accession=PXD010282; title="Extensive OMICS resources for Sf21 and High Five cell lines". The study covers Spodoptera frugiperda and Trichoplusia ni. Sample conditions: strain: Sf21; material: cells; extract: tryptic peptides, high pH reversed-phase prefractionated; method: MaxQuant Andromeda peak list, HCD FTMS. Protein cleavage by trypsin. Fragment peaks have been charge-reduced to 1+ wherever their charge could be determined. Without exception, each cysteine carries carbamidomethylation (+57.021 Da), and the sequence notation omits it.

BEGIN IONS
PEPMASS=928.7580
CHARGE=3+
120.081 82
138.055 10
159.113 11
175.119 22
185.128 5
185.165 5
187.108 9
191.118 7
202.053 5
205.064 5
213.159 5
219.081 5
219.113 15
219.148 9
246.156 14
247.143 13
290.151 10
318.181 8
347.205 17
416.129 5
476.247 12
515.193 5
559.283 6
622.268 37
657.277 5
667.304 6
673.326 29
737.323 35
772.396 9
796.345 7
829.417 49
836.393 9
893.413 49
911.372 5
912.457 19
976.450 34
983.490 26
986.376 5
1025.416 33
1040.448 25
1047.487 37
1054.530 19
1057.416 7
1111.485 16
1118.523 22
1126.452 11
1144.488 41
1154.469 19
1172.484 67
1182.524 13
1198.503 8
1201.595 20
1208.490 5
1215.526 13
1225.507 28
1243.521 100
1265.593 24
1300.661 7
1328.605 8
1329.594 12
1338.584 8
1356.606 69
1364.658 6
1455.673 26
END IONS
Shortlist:
1. SVLDDHEDNFAIVFAAM[+15.9949]GVNM[+15.9949]ETAR	almost certain, 99%
Modified residues: oxidation on M17 and oxidation on M21 | Elemental formula: C118H182N32O42S2 | Monoisotopic mass: 2783.2531 Da | Mass error: -0.3 ppm | Matched intensity: 88% | Cleavages seen: 19 of 24 | Residues the ladder does not order: S1-V2, L3-H6, N20-M21
Peak identities:
m/z 120.081: immonium F
m/z 159.113: a2
m/z 175.119: y1
m/z 185.128: internal-AI
m/z 185.165: internal-VL-CO
m/z 187.108: b2
m/z 191.118: internal-FA-CO
m/z 205.064: internal-M[+15.9949]G
m/z 213.159: internal-VL
m/z 219.081: internal-AM[+15.9949]
m/z 219.113: internal-FA
m/z 219.148: internal-VF-CO
m/z 246.156: y2
m/z 247.143: internal-VF
m/z 290.151: internal-FAA
m/z 318.181: internal-VFA
m/z 347.205: y3
m/z 476.247: y4
m/z 559.283: y5-CH4SO
m/z 622.268: b11 2+
m/z 667.304: b6
m/z 673.326: y6-CH4SO
m/z 737.323: y6
m/z 772.396: y7-CH4SO
m/z 796.345: b7
m/z 829.417: y8-CH4SO
m/z 836.393: y7
m/z 893.413: y8
m/z 911.372: b8
m/z 976.450: y9-CH4SO
m/z 1025.416: b9
m/z 1040.448: y9
m/z 1047.487: y10-CH4SO
m/z 1111.485: y10
m/z 1118.523: y11-CH4SO
m/z 1144.488: a10
m/z 1154.469: b10-H2O
m/z 1172.484: b10
m/z 1182.524: y11
m/z 1215.526: a11
m/z 1225.507: b11-H2O
m/z 1243.521: b11
m/z 1265.593: y12-CH4SO
m/z 1328.605: a12
m/z 1329.594: y12
m/z 1338.584: b12-H2O
m/z 1356.606: b12
m/z 1364.658: y13-CH4SO
m/z 1455.673: b13